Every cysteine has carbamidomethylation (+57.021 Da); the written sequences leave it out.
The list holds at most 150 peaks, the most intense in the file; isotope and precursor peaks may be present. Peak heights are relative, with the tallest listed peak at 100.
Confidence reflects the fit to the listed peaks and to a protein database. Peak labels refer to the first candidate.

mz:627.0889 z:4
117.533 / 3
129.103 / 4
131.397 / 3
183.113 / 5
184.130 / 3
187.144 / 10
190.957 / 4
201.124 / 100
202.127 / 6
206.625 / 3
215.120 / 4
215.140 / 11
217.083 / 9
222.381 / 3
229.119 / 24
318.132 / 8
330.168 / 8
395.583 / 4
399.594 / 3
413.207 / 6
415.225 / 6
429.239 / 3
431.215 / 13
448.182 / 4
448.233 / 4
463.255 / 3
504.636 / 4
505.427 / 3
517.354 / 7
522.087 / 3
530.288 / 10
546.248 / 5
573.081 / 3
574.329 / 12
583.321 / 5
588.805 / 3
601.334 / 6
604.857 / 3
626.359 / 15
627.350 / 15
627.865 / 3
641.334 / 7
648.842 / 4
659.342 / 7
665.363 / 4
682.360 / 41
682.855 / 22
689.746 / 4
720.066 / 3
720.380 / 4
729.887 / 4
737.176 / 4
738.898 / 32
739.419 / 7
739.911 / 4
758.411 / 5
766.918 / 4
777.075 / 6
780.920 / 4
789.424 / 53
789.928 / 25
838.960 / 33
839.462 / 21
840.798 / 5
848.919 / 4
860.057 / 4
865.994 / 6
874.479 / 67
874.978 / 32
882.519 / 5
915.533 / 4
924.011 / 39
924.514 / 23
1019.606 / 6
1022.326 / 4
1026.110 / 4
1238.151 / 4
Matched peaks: 129.103 [y(1)-H2O] | 187.144 [IT-CO internal] | 201.124 [a(2)] | 202.127 [a(2) isotope] | 215.140 [IT internal] | 217.083 [TD internal] | 229.119 [b(2)] | 318.132 [TDT internal] | 330.168 [b(3)] | 429.239 [DTLV internal] | 431.215 [ITDT internal] | 517.354 [y(4)] | 546.248 [b(5)] | 574.329 [y(10)++] | 583.321 [y(16)+++] | 682.360 [y(12)++] | 729.887 [y(13)-H2O++] | 738.898 [y(13)++] | 780.920 [y(14)-NH3++] | 789.424 [y(14)++] | 789.928 [y(14)++ isotope] | 838.960 [y(15)++] | 839.462 [y(15)++ isotope] | 874.479 [y(16)++] | 874.978 [y(16)++ isotope] | 882.519 [y(7)] | 924.011 [y(17)++] | 924.514 [y(17)++ isotope]
Top hit: DITDTLVAVTISEGAHHLDLRTK
Assignment confidence: high
Lower-ranked matches: none
Modifications: none
Formula: C108H181N31O37
Monoisotopic mass: 2504.3235 Da
Precursor mass error: +1.2 ppm
Intensity explained: 71%
Protein: Lysosomal Pro-X carboxypeptidase (PRCP, P42785)
Organism: Homo sapiens
Order not shown by the fragments: D1-I2, D4-T5, S12-E13, G14-H16, H17-D19, L20-K23

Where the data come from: Sample: Homo sapiens. The proteins underwent trypsin digestion. The fragments were produced by HCD.